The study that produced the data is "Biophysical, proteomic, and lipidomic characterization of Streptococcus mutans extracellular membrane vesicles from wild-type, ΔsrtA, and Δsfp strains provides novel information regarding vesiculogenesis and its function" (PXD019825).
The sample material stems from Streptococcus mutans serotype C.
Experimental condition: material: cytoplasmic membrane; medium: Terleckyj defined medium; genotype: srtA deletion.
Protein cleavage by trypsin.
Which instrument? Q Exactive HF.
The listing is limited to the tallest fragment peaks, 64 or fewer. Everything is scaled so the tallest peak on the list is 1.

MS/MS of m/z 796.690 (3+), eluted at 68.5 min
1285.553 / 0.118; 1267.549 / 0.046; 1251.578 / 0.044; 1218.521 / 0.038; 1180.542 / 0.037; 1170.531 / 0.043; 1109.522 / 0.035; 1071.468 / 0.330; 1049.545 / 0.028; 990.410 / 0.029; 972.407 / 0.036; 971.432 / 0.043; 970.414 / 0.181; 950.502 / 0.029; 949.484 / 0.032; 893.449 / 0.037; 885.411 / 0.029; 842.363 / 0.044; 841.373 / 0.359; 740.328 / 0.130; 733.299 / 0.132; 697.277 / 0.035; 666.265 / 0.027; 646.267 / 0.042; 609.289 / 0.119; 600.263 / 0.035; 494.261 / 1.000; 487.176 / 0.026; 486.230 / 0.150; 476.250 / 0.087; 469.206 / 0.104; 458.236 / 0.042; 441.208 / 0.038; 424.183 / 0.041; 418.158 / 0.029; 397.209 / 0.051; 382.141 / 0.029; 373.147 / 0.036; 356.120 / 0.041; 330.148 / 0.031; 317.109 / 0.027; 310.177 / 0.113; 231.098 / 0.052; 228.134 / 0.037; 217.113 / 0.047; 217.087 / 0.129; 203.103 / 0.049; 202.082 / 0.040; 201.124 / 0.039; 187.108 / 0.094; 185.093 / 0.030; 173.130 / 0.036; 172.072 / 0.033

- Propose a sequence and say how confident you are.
  GNSNISTGGDSIDVTETMDPSYK
P(correct): 99%

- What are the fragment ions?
  172.07 b2; 173.13 int IS-CO; 185.09 int PS; 201.12 int IS; 202.08 int NS; 203.10 int TE-CO; 228.13 int NI; 231.10 int TE; 310.18 y2; 317.11 int GGDS; 356.12 b4-NH3; 373.15 b4; 397.21 y3; 458.24 a5; 469.21 b5-NH3; 476.25 y4-H2O; 486.23 b5; 494.26 y4; 609.29 y5; 740.33 y6; 841.37 y7; 970.41 y8; 972.41 b11-H2O; 990.41 b11; 1071.47 y9; 1170.53 y10; 1218.52 b13; 1267.55 y11-H2O; 1285.55 y11

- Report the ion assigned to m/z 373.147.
  The m/z 373.147 peak is b4, meaning the first 4 residues (GNSN), charge 1+.

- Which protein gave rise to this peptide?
  Glutathione biosynthesis bifunctional protein GshAB (gshAB, Q8DW15), residues 656 to 678.

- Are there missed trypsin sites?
  No missed cleavages.

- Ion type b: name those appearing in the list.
  b2, b4, b5, b11 and b13.